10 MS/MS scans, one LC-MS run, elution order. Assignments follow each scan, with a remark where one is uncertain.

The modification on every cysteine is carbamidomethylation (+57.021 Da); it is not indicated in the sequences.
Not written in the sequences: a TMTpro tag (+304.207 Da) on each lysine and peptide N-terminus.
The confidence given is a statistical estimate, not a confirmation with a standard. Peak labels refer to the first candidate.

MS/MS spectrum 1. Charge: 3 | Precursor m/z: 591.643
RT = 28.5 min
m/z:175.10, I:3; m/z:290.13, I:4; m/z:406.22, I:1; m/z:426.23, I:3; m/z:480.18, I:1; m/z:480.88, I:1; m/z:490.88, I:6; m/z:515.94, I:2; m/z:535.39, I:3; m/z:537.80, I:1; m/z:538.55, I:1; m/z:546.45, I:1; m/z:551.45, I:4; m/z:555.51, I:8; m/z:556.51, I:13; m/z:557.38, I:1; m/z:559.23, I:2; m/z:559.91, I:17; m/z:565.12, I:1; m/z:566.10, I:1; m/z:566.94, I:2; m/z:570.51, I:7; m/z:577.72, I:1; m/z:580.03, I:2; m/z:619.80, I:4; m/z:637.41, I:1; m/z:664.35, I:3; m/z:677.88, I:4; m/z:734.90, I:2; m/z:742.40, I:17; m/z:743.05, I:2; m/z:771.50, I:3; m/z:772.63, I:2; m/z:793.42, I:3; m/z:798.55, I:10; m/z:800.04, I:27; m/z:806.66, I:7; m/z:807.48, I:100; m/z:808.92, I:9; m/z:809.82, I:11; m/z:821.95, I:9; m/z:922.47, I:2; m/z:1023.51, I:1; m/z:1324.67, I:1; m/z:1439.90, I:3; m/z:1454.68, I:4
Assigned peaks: y1 +R at 175.10; y2 +D at 290.13; y4²⁺ +KE at 426.23; y5²⁺ +E at 490.88; y6²⁺ +E at 555.51; y7²⁺ +E at 619.80; b1 +T at 406.22; b2 +E at 535.39; b3 +E at 664.35; b4 +E at 793.42; b5 +E at 922.47; b6²⁺ +K at 677.88; b7²⁺ +E at 742.40; b8²⁺ +D at 800.04
ID: TEEEEKEDR (confident)
Bond coverage: 8 of 8
Protein's organism: Mus musculus
Observed mass: 1771.907 Da

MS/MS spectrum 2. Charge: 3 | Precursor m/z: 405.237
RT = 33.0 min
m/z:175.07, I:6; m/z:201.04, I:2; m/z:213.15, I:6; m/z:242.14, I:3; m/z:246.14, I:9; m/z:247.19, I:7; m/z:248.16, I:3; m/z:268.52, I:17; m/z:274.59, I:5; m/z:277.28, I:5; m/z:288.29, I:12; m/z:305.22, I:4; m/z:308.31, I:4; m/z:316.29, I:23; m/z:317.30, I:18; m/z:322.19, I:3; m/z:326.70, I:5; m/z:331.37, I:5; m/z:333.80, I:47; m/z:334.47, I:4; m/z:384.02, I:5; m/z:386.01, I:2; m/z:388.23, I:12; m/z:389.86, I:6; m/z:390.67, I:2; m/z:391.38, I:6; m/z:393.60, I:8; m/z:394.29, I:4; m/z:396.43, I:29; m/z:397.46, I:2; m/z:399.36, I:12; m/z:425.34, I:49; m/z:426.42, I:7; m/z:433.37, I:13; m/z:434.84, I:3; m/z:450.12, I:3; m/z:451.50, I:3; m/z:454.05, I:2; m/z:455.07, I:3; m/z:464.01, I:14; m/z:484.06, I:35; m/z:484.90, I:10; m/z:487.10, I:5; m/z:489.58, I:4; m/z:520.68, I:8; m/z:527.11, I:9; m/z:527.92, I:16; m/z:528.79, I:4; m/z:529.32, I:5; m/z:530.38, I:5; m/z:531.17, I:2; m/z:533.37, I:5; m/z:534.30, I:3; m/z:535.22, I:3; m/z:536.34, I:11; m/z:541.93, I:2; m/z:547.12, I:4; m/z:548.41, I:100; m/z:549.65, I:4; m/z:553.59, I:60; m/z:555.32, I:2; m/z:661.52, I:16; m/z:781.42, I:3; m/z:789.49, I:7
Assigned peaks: y2 +LR at 288.29; y3 +H at 425.34; y4 +Q at 553.59; y4²⁺ at 277.28; y5²⁺ +I at 333.80; y6 +D at 781.42; y6²⁺ at 391.38; b1 +Q at 433.37; b2 +D at 548.41; b3 +I at 661.52; b4 +Q at 789.49; b5²⁺ +H at 464.01; b6²⁺ +L at 520.68; y4-NH3 at 536.34; parent-H2O³⁺ at 399.36; y3 isotope at 426.42
ID: QDIQHLR (confident)
Bond coverage: 6 of 6
Protein's organism: Mus musculus
Observed mass: 1212.689 Da

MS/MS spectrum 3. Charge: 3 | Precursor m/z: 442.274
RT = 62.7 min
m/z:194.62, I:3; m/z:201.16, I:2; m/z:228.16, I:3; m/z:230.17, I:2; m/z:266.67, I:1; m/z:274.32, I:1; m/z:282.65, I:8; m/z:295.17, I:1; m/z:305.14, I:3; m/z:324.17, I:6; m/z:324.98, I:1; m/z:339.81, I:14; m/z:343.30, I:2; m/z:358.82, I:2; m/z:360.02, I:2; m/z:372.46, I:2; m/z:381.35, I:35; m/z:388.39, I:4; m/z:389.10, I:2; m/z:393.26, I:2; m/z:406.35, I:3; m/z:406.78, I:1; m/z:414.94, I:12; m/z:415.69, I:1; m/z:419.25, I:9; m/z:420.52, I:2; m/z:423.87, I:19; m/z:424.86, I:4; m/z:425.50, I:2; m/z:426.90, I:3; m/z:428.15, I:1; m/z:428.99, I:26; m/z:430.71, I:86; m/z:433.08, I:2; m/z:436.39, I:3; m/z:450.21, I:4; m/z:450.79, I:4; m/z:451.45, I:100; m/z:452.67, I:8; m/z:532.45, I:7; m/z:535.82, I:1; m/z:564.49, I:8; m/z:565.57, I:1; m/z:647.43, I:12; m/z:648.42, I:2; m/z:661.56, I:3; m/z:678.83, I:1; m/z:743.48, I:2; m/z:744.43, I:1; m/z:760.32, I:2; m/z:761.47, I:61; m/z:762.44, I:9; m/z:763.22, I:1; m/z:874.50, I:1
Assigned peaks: y1 +K at 451.45; y2 +L at 564.49; b1 +N at 419.25; b2 +L at 532.45; b5 +GDG at 761.47; b5²⁺ at 381.35; y5-H2O²⁺ at 388.39; b5-H2O at 743.48; b5-H2O²⁺ at 372.46; b6-H2O²⁺ at 428.99; parent-H2O³⁺ at 436.39; y2 isotope at 565.57; b5 isotope at 762.44
ID: NLGDGLK (likely) or NLDGGLK (unlikely)
These differ by one swap of neighbours.
Observed mass: 1323.800 Da

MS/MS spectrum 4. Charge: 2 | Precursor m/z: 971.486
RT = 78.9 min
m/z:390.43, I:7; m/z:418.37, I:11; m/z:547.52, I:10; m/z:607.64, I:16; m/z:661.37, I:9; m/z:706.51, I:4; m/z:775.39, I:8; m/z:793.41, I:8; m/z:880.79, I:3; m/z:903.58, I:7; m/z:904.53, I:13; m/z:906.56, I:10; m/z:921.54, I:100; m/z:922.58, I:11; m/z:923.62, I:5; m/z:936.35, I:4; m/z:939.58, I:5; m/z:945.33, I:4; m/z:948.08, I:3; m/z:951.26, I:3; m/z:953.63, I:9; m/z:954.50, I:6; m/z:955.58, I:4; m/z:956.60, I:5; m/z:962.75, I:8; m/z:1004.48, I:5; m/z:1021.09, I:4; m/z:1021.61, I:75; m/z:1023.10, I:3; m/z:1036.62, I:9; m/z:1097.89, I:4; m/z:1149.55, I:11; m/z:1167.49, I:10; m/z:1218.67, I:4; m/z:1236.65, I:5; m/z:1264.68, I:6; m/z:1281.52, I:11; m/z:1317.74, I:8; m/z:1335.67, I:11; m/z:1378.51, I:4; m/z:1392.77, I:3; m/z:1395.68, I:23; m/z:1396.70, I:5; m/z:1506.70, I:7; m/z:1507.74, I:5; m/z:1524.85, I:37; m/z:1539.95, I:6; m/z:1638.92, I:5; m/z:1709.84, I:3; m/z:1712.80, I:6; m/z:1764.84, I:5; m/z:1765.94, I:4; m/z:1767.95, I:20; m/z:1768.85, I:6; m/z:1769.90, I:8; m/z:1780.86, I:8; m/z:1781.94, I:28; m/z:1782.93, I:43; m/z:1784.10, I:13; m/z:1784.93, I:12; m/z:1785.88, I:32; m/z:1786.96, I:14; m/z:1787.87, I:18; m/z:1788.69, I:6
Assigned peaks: y5 at 607.64; y6 +V at 706.51; y7 +S at 793.41; y8 +Q at 921.54; y9 +D at 1036.62; y10 +M at 1167.49; y11 +N at 1281.52; y12 +N at 1395.68; y13 +E at 1524.85; b1 +I at 418.37; b2 +E at 547.52; b3 +N at 661.37; b5 +NM at 906.56; b6 +D at 1021.61; b7 +Q at 1149.55; b8 +S at 1236.65; b9 +V at 1335.67; b10 +G at 1392.77; b11 +F at 1539.95; b12 +V at 1638.92; b13 +E at 1767.95; y8-H2O at 903.58; y8-NH3 at 904.53; y11-NH3 at 1264.68; y13-H2O at 1506.70; b6-NH3 at 1004.48; b8-H2O at 1218.67; b9-H2O at 1317.74; a1 at 390.43; parent-H2O²⁺ at 962.75; y8 isotope at 922.58; y12 isotope at 1396.70; b13 isotope at 1768.85
ID: IENNMDQSVGFVER (confident)
Bond coverage: 13 of 13
Observed mass: 1940.957 Da

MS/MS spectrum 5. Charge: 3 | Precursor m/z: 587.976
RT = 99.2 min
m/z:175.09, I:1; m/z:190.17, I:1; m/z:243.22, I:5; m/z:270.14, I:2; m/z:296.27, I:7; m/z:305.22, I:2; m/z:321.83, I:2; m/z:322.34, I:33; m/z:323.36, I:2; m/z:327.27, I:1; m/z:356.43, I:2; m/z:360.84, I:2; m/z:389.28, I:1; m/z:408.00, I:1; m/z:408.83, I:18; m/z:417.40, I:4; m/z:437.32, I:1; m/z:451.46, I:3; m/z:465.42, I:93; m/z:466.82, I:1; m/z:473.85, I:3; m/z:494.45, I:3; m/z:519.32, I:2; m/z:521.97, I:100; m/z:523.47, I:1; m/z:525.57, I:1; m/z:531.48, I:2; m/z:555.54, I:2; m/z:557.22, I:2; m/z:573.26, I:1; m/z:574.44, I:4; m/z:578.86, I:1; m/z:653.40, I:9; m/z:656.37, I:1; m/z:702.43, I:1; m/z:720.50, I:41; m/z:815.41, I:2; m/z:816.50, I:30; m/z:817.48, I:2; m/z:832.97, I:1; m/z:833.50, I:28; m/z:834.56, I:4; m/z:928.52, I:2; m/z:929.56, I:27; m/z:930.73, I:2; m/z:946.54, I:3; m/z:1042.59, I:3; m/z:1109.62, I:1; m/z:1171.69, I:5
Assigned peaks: y2 +FR at 322.34; y4 +GD at 494.45; y5²⁺ +P at 296.27; y6 +E at 720.50; y7 +L at 833.50; y7²⁺ at 417.40; y8 +L at 946.54; y8²⁺ at 473.85; y9 +Y at 1109.62; y9²⁺ at 555.54; b3 +GYQ at 653.40; b4 +Y at 816.50; b5 +L at 929.56; b6 +L at 1042.59; b6²⁺ at 521.97; b7 +E at 1171.69; y5-NH3 at 574.44; y7-H2O at 815.41; b5²⁺ or y8-NH3²⁺ at 465.42; b4 isotope at 817.48; y7 isotope at 834.56; b5 isotope at 930.73
ID: GYQYLLEPGDFR (confident)
Bond coverage: 7 of 11
Protein's organism: Mus musculus
Observed mass: 1760.906 Da

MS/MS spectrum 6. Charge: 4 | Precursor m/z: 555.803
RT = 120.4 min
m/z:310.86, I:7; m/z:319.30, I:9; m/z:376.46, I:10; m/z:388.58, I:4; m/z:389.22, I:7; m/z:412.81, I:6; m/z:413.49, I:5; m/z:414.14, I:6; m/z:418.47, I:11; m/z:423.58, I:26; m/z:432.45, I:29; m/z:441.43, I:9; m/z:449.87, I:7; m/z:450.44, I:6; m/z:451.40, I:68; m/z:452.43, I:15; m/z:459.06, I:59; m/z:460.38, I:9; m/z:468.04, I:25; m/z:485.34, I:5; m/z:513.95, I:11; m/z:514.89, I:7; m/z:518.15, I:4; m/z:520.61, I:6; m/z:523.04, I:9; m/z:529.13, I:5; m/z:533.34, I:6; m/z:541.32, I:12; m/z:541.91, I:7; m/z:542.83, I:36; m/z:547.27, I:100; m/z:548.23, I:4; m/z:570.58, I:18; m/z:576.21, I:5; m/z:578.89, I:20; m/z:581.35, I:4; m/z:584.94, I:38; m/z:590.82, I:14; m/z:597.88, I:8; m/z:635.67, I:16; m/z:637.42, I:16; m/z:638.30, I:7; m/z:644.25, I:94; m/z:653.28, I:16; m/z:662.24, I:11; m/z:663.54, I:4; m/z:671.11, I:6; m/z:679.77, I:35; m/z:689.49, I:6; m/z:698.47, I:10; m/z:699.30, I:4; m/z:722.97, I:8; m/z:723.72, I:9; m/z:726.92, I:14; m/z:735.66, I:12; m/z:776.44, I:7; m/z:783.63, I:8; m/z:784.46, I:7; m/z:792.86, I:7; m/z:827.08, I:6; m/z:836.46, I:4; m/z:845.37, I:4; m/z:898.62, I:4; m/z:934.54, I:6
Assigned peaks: y1 +K at 451.40; y2 +W at 637.42; y2²⁺ at 319.30; y3²⁺ +N at 376.46; y4 +F at 898.62; y5²⁺ +Q at 513.95; y6²⁺ +L at 570.58; y7²⁺ +F at 644.25; y8²⁺ +A at 679.77; y9²⁺ +S at 722.97; b1 +L at 418.47; b2 +D at 533.34; b4 +EN at 776.44; b5²⁺ +S at 432.45; b6 +A at 934.54; b6²⁺ at 468.04; b7²⁺ +F at 541.32; b8²⁺ +L at 597.88; b10²⁺ +QF at 735.66; b6-H2O²⁺ at 459.06; b3 or b9²⁺ at 662.24; y1 isotope at 452.43; y2 isotope at 638.30
ID: LDENSAFLQFNWK (confident)
Bond coverage: 11 of 12
Protein's organism: Mus musculus
Observed mass: 2219.183 Da

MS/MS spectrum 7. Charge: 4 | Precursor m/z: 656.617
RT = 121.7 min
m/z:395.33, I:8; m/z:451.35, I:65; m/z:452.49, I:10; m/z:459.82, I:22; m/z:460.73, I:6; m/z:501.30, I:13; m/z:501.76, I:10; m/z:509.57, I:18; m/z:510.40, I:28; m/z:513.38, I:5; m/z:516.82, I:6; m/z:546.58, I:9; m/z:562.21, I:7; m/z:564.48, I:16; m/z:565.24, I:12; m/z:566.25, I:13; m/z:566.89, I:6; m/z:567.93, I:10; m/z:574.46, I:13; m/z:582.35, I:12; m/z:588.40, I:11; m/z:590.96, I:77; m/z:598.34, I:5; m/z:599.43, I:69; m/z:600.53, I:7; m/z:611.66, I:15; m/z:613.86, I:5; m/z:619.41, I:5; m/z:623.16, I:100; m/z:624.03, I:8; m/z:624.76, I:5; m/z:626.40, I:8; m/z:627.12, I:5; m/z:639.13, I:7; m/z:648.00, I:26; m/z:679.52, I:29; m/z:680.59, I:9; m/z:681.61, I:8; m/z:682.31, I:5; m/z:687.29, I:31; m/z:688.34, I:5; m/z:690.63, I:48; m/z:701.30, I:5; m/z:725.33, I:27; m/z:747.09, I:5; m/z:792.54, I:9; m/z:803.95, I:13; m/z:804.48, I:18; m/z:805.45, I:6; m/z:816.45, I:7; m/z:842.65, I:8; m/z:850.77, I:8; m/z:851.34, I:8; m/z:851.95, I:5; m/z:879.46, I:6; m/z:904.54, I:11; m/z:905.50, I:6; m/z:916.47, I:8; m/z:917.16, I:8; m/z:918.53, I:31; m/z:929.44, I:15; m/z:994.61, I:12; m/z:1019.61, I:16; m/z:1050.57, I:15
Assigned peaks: y1 +K at 451.35; y2 +L at 564.48; y3 +D at 679.52; y4 +L at 792.54; y6 +AM at 994.61; y8²⁺ +CP at 626.40; y10²⁺ +GA at 690.63; y11²⁺ +I at 747.09; y12²⁺ +N at 803.95; b3 +QSV at 619.41; b6 +IGD at 904.54; b9²⁺ +INI at 623.16; b11²⁺ +GA at 687.29; b15²⁺ at 916.47; y7²⁺ or y2-H2O at 546.58; y1 isotope at 452.49; y3 isotope at 680.59
ID: QSVIGDINIGACPAMLDLK (confident)
Bond coverage: 11 of 18
Protein's organism: Mus musculus
Observed mass: 2622.439 Da

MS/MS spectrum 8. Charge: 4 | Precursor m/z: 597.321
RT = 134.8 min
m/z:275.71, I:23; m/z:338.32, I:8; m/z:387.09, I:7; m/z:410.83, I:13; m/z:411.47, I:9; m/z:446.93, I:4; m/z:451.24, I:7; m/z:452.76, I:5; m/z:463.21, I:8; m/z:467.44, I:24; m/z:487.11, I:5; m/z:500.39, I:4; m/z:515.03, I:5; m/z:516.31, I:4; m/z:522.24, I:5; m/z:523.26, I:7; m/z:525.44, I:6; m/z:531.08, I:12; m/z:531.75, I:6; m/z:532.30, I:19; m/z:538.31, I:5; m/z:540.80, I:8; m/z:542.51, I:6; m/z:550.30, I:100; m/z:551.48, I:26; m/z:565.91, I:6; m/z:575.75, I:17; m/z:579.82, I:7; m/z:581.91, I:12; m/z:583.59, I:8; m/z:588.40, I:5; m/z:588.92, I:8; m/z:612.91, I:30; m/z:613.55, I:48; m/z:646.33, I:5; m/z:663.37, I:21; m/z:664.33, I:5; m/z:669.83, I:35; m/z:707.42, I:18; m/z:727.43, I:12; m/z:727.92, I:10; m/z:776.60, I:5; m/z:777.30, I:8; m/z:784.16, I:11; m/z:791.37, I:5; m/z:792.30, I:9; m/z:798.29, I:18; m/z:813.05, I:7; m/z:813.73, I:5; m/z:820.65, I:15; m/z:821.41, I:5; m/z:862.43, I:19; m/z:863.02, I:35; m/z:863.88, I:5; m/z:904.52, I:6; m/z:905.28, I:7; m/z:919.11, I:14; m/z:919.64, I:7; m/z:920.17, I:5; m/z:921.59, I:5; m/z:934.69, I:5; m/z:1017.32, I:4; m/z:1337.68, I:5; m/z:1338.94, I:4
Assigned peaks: y2 +YR at 338.32; y4 +PD at 550.30; y4²⁺ at 275.71; y5 +I at 663.37; y6 +E at 792.30; y7 +E at 921.59; y8²⁺ +Q at 525.44; y9²⁺ +I at 581.91; y11²⁺ +QY at 727.43; y12²⁺ +L at 784.16; b2 +AS at 463.21; b4 +PF at 707.42; b5 +L at 820.65; b5²⁺ at 410.83; b6²⁺ +L at 467.44; b8²⁺ +QY at 612.91; b9 +I at 1337.68; b9²⁺ at 669.83; b11²⁺ +QE at 798.29; b12²⁺ +E at 862.43; b13²⁺ +I at 919.11; y5-NH3 at 646.33; y8-H2O²⁺ at 516.31; y4-H2O or a3 at 532.30; y4 isotope at 551.48; y5 isotope at 664.33
ID: ASPFLLQYIQEEIPDYR (confident)
Bond coverage: 11 of 16
Protein's organism: Mus musculus
Observed mass: 2385.255 Da

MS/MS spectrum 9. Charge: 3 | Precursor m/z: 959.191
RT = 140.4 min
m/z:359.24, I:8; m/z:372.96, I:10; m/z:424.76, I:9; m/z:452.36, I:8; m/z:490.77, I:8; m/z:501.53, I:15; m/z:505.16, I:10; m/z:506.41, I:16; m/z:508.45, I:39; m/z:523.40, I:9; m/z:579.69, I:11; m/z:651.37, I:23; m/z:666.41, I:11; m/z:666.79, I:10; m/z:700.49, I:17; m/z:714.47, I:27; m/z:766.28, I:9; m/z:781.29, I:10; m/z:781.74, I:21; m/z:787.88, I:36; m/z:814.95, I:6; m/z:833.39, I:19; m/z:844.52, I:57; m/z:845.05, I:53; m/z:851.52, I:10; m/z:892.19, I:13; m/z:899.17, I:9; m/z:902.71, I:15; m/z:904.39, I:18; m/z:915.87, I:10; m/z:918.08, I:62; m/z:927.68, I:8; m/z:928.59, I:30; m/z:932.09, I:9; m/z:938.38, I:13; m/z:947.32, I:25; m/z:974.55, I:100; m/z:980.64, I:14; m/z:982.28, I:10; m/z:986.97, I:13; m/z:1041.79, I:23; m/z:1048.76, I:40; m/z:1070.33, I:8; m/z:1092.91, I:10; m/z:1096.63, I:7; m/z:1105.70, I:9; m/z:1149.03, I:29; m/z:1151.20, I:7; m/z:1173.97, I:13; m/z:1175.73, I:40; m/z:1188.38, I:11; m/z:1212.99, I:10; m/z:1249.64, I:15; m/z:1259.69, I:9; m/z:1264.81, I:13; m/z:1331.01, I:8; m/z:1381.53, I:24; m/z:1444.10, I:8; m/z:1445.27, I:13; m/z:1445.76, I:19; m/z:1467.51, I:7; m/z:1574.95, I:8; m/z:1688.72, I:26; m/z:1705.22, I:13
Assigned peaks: y2 +GK at 508.45; y3 +A at 579.69; y4 +S at 666.41; y5 +D at 781.74; y6 +F at 928.59; y7 +I at 1041.79; y9²⁺ +LF at 651.37; b9 at 1259.69; b11 +SV at 1445.76; b12 +E at 1574.95; b12²⁺ at 787.88; b13²⁺ +L at 844.52; b14²⁺ +F at 918.08; b17²⁺ +IFD at 1105.70; b11-H2O²⁺ at 714.47; b17-H2O²⁺ at 1096.63; b19-H2O²⁺ at 1175.73
ID: TVPVLDTNDSVELFIFDSAGK (probable)
Bond coverage: 10 of 20
Protein's organism: Mus musculus
Observed mass: 2874.551 Da

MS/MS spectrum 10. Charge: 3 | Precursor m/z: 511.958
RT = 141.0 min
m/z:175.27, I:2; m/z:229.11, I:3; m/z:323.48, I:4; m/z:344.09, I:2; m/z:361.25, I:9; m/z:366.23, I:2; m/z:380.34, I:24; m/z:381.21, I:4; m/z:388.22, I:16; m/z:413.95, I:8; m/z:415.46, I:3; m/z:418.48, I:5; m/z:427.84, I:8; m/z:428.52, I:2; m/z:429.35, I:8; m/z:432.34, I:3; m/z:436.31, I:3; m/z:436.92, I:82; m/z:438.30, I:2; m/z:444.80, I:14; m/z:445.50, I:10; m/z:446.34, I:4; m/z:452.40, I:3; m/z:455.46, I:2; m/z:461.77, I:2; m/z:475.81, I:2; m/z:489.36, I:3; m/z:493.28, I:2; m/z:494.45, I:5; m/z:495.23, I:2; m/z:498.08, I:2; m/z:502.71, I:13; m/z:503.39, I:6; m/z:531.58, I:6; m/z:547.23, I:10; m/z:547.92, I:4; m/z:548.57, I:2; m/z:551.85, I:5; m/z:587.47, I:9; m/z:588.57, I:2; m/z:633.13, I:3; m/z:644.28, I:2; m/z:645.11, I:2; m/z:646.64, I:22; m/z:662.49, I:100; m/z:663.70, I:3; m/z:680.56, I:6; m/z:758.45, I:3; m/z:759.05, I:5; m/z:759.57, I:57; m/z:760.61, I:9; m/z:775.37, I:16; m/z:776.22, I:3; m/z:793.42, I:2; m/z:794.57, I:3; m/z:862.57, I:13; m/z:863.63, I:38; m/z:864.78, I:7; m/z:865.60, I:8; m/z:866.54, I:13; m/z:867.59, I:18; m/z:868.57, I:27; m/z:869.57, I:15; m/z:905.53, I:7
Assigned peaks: y2 +WR at 361.25; y3 +A at 432.34; y4 +D at 547.23; y5 +D at 662.49; y6 +I at 775.37; y6²⁺ at 388.22; y7²⁺ +L at 444.80; y8²⁺ +D at 502.71; b1 +I at 418.48; b2 +L at 531.58; b3 +D at 646.64; b4 +L at 759.57; b5²⁺ +I at 436.92; b7²⁺ +DD at 551.85; b8²⁺ +A at 587.47; b9²⁺ +W at 680.56; a2 at 503.39; b4 isotope at 760.61; y6 isotope at 776.22
ID: ILDLIDDAWR (confident)
Bond coverage: 9 of 9
Protein's organism: Mus musculus
Observed mass: 1532.852 Da

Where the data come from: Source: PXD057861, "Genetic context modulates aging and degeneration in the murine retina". This sample is of Mus musculus origin. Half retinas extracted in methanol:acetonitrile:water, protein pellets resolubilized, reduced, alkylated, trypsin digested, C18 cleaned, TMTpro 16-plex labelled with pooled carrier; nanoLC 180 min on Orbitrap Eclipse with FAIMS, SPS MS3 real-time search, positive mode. Sample conditions: material: retina; mixed conditions: nine mouse strains at 4, 12 and 18 months, both sexes, plus pooled carrier channel. Proteolysis was carried out with trypsin. Data were collected with CID fragmentation on Orbitrap Eclipse. Fragment masses are of low resolution, good to about 0.5 m/z.